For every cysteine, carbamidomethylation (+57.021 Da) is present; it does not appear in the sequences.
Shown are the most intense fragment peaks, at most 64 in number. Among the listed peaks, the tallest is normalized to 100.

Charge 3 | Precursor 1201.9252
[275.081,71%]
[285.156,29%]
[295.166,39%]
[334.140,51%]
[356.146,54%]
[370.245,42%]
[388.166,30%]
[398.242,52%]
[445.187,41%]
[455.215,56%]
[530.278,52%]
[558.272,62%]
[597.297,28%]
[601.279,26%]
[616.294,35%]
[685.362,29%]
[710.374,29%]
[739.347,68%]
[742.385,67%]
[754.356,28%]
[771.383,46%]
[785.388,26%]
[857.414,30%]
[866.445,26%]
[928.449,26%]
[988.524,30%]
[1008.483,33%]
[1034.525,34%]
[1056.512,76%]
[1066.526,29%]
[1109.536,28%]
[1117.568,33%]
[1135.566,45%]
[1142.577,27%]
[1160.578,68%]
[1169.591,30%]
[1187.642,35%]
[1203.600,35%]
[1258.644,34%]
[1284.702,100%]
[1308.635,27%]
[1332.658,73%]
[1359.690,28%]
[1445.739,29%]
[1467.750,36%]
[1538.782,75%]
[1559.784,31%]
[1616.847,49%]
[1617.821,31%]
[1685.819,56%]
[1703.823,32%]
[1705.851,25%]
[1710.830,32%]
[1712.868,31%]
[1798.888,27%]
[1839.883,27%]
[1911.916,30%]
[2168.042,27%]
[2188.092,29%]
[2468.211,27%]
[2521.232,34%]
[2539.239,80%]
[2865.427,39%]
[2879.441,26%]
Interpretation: YSTPEEVAALVGHLAGDEAGSITAQALNVCGGLGIY
ID confidence: very likely, 90%
Monoisotopic mass: 3602.7563 Da
Error: -0.7 ppm
Bond coverage: 10 of 35
Species: Streptomyces rimosus
Measured neutral mass: 3602.754 Da
Ions assigned:
b26: 2539.239
b15: 1538.782
internal CGG: 275.081
y7: 739.347
b11: 1160.578
internal PEEV: 455.215
internal PEE: 356.146
internal ALNV: 398.242
b3-H2O: 334.140
y2: 295.166
b29: 2865.427
b14: 1467.750
b26-H2O: 2521.232
b17: 1710.830
internal CGGL: 388.166
internal GGLG: 285.156
b18: 1839.883
b22: 2168.042
b11-H2O: 1142.577
b25: 2468.211
y30-H2O: 2879.441

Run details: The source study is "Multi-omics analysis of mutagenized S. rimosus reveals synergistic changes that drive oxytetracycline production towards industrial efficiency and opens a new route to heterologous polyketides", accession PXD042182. The biological material was derived from Streptomyces rimosus subsp. rimosus. Conditions of this sample: material: cells. The enzyme used for digestion was trypsin. Instrument | Q Exactive HF. Fragment peaks have been charge-reduced to 1+ wherever their charge could be determined.